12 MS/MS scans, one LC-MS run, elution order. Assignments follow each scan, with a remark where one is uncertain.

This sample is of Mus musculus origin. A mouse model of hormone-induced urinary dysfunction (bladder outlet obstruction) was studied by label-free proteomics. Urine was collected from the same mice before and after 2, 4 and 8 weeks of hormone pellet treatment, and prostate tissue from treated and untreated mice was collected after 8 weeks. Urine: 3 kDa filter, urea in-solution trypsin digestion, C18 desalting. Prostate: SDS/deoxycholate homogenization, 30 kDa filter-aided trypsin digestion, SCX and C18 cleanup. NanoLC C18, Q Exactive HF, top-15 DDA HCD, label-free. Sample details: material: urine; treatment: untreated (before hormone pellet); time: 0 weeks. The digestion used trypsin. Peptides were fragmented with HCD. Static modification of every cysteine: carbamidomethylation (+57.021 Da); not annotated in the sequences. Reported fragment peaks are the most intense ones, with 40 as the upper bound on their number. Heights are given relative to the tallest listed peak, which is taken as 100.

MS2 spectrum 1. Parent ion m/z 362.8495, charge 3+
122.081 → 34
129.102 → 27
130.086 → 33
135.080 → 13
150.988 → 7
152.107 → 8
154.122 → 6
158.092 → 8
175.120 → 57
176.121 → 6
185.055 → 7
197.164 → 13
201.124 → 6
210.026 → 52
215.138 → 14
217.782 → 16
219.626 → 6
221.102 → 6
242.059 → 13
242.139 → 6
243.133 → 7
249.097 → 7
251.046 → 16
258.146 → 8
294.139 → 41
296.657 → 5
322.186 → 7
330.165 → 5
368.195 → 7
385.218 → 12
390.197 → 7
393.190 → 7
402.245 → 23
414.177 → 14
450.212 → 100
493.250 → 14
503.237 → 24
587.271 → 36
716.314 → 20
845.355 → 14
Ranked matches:
#1 KLEEM(ox)HQR [medium]
#2 KLEEHM(ox)QR [very low]
The order of two neighbouring residues is in doubt.
Peak assignments, assuming the first: y1 175.120, y4²⁺ 294.139, y4 587.271, y5 716.314, y6-H2O²⁺ 414.177, y6 845.355, y1-NH3 158.092, y1 iso1 176.121

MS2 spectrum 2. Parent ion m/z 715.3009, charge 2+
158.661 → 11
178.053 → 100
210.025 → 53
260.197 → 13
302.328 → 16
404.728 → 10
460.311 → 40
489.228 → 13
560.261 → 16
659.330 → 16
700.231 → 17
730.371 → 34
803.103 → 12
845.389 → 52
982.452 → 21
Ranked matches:
#1 EASCHDAVAGCPR [high]
Peak assignments: y8 845.389, y7 730.371, y9 982.452, b6 700.231, y5 560.261, y6 659.330, y4 489.228

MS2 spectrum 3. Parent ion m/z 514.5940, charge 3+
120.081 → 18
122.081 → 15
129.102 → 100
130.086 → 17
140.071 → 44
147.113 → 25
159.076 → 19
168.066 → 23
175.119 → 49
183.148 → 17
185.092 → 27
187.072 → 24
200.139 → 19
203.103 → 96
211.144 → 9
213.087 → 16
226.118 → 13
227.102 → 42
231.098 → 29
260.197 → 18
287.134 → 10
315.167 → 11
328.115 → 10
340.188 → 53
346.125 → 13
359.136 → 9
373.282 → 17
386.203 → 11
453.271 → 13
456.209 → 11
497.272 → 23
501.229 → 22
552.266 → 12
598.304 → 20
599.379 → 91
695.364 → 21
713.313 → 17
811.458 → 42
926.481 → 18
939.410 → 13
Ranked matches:
#1 TEDAAKDPDPELLK [high]
Peak assignments: y1-H2O 129.102, a2 203.103, y5 599.379, int PEL 340.188, y7 811.458, b2 231.098, y1 147.113, y8 926.481, y2 260.197, y3 373.282, b7-H2O 713.313, y1-NH3 130.086, b2-H2O 213.087, int PELL 453.271, b3 346.125, int PDPEL 552.266, int DAAK 386.203, int AKD 315.167, int KDPD 456.209, b3-H2O 328.115

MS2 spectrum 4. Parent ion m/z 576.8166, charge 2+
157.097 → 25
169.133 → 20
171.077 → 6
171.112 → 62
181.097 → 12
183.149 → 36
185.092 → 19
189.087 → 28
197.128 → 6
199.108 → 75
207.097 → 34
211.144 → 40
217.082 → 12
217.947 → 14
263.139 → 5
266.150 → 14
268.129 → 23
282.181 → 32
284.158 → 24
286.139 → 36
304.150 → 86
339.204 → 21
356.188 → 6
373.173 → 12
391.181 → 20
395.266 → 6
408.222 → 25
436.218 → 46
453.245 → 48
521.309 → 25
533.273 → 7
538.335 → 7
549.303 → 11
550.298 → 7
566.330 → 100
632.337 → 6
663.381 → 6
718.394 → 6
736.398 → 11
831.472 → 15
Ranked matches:
#1 IPLAGNPVSPTS [high]
Peak assignments: b6 566.330, y3 304.150, int PT 199.108, int PT-CO 171.112, int PLAGN 453.245, b2 211.144, a2 183.149, y3-H2O 286.139, y2 207.097, int PLA 282.181, y2-H2O 189.087, int SP-CO 157.097, int PVS 284.158, int PLAG 339.204, int PV-CO 169.133, y4 391.181, int SP 185.092, b9-H2O 831.472, int PVS-H2O 266.150, int PT-H2O 181.097, y4-H2O 373.173, b6-NH3 549.303, int PLAGNP 550.298, a6 538.335, b7 663.381, b4 395.266, int PV 197.128

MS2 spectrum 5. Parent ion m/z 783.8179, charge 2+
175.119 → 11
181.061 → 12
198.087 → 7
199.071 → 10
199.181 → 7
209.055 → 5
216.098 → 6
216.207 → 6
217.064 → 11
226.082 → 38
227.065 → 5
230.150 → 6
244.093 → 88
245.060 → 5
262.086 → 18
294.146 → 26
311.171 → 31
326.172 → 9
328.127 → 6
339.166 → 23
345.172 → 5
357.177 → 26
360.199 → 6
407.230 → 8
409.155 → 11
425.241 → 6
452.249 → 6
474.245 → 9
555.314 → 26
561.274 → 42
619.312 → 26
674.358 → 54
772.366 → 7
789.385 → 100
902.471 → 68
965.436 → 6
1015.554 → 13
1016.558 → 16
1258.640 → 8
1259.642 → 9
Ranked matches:
#1 M(ox)NFECSYPLDM(ox)K [fairly high]
Peak assignments: y2 294.146, y5-CH4SO 555.314, y5 619.312, b2 262.086, b3 409.155, b2-CH4SO 198.087, y2-CH4SO 230.150, y8-CH4SO 965.436, b2-NH3 245.060

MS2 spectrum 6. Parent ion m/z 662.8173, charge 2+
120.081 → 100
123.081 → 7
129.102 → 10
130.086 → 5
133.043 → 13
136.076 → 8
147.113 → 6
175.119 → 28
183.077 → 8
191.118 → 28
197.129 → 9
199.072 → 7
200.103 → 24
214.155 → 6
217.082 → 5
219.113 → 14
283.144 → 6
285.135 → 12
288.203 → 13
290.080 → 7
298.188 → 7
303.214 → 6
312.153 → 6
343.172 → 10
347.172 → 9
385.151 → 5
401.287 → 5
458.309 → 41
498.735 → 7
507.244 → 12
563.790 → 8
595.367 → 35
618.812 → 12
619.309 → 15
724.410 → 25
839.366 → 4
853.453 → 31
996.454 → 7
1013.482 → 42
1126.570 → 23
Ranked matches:
#1 CTDFQSANLLR [fairly high]
Peak assignments: immonium F 120.081, y1 175.119, a1 133.043, y2 288.203, y3 401.287

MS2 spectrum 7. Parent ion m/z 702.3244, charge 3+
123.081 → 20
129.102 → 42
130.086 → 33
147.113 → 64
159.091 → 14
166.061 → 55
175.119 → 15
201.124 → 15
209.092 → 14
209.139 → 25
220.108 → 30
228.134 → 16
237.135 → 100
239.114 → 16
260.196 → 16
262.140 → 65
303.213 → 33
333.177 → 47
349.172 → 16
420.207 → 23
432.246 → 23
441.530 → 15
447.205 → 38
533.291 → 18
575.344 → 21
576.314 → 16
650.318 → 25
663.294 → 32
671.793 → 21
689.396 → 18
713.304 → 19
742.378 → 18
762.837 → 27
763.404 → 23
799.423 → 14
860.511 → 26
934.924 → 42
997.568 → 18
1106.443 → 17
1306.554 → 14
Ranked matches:
#1 VHTVRDEECSELSMVADK [fairly high]
Peak assignments: b2 237.135, y2 262.140, y1 147.113, y3 333.177, y16²⁺ 934.924, y1-H2O 129.102, y1-NH3 130.086, b13-H2O²⁺ 762.837, y6 650.318, a2 209.139, y4 432.246, y7 763.404, b5-H2O 575.344, b11²⁺ 671.793, int HT 239.114, int TV 201.124

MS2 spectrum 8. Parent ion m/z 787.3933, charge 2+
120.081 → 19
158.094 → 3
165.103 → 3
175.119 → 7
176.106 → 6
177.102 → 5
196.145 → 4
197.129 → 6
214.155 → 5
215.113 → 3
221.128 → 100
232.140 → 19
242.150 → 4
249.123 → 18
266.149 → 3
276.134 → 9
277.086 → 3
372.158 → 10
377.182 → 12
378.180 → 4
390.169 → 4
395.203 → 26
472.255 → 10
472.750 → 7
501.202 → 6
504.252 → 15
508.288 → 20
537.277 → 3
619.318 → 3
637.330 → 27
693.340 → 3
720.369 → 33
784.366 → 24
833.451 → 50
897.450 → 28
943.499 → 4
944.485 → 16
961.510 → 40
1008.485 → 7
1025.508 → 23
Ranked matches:
#1 DGKTFQLM(ox)ELYGR [fairly high]
Peak assignments: y7-CH4SO 833.451, y8-CH4SO 961.510, y6-CH4SO 720.369, y7 897.450, y5 637.330, y3 395.203, y6 784.366, y8 1025.508, y4 508.288, y2 232.140, immonium F 120.081, y8-H2O²⁺ 504.252, int TFQ 377.182, int LM(ox)E-H2O 372.158, y1 175.119, y8-NH3 1008.485, y3-NH3 378.180, int LM(ox)E 390.169, y5-H2O 619.318, y2-NH3 215.113, y1-NH3 158.094

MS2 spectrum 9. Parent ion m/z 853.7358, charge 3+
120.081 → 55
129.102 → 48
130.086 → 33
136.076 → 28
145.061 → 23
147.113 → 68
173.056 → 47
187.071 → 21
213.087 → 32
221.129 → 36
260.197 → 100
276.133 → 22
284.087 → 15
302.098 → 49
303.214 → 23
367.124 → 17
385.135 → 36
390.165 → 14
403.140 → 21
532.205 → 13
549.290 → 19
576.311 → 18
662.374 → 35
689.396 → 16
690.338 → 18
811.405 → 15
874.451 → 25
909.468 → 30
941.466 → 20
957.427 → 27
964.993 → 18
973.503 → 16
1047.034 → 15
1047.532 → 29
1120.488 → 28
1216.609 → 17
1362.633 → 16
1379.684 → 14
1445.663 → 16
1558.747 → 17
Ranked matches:
#1 DGETFQLM(ox)ELYGREPDLSSDIK [high]
Peak assignments: y2 260.197, y1 147.113, immonium F 120.081, b3 302.098, y1-H2O 129.102, b2 173.056, b4-H2O 385.135, y6 662.374, y1-NH3 130.086, int PD 213.087, y16-CH4SO²⁺ 909.468, immonium Y 136.076, y8 874.451, a2 145.061, int FQ 276.133, int GE 187.071, b4 403.140, y16²⁺ 941.466, y5 549.290, y12²⁺ 690.338, y11 1216.609, b3-H2O 284.087, y14²⁺ 811.405, y12 1379.684, b5-H2O 532.205

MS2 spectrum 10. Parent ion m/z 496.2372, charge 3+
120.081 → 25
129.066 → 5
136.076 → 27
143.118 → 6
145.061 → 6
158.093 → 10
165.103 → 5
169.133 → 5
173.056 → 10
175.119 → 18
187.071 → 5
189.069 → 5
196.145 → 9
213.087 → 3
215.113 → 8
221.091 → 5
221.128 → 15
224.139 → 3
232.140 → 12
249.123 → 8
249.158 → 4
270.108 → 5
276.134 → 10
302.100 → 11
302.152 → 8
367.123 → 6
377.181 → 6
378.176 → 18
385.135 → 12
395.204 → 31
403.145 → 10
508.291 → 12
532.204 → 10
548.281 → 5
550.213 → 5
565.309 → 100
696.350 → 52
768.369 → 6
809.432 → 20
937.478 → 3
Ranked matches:
#1 DGETFQLMGLYGR [high]
Peak assignments: y5 565.309, y6 696.350, y3 395.204, immonium Y 136.076, immonium F 120.081, y7 809.432, y3-NH3 378.176, y1 175.119, int TF-CO 221.128, y2 232.140, y4 508.291, b4-H2O 385.135, b3 302.100, b4 403.145, int FQ 276.134, b5-H2O 532.204, y1-NH3 158.093, b2 173.056, int TF 249.123, y2-NH3 215.113, int LMG 302.152, a2 145.061, int TFQ 377.181, b5 550.213, int GE 187.071, y5-NH3 548.281, int YG 221.091, int MG 189.069

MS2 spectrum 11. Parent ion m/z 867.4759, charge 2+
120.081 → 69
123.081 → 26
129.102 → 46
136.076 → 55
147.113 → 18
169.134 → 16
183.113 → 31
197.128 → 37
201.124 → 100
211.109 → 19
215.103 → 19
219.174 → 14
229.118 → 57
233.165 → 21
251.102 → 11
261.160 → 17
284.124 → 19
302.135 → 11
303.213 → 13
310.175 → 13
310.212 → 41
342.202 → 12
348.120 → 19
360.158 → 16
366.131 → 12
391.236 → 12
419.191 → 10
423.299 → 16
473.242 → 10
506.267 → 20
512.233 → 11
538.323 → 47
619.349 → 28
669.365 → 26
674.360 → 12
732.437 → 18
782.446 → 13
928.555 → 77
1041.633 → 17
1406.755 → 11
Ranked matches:
#1 EVVDSYLPVILDMIK [high]
Peak assignments: a2 201.124, y8 928.555, b2 229.118, immonium Y 136.076, int PVILD 538.323, y1-H2O 129.102, int LPV 310.212, int PV 197.128, y5 619.349, int PVILDM 669.365, y4 506.267, int VDS-H2O 284.124, int VD 215.103, b2-H2O 211.109, int DSY-H2O 348.120, y1 147.113, y6 732.437, y9 1041.633, int PV-CO 169.134, int LPVI 423.299, int LDM 360.158, b3-H2O 310.175, int ILD 342.202, y3 391.236, int DSY 366.131, y12 1406.755, int SY 251.102, int VDS 302.135, b5-H2O 512.233, int ILDM 473.242

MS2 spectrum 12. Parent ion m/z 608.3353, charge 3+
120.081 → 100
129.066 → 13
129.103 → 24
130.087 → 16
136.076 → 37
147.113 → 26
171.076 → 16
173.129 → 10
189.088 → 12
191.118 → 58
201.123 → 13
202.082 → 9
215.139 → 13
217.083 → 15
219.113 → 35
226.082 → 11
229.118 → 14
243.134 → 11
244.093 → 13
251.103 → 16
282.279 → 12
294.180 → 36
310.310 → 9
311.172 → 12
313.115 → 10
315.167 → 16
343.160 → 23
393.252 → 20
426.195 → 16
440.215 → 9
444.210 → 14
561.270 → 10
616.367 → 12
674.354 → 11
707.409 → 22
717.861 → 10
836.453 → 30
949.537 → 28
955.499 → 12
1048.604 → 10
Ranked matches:
#1 AFVENITVLENSLVFK [high]
Peak assignments: immonium F 120.081, a2 191.118, y2 294.180, b2 219.113, y7 836.453, y8 949.537, y1 147.113, y1-H2O 129.103, int VEN 343.160, y6 707.409, y3 393.252, int NSL 315.167, y1-NH3 130.087, int VE 229.118, int LENS 444.210, int TV 201.123, int EN 244.093, int IT 215.139, int EN-H2O 226.082, b6 674.354, int LE 243.134, int TV-CO 173.129, y9 1048.604, b5 561.270, int NS 202.082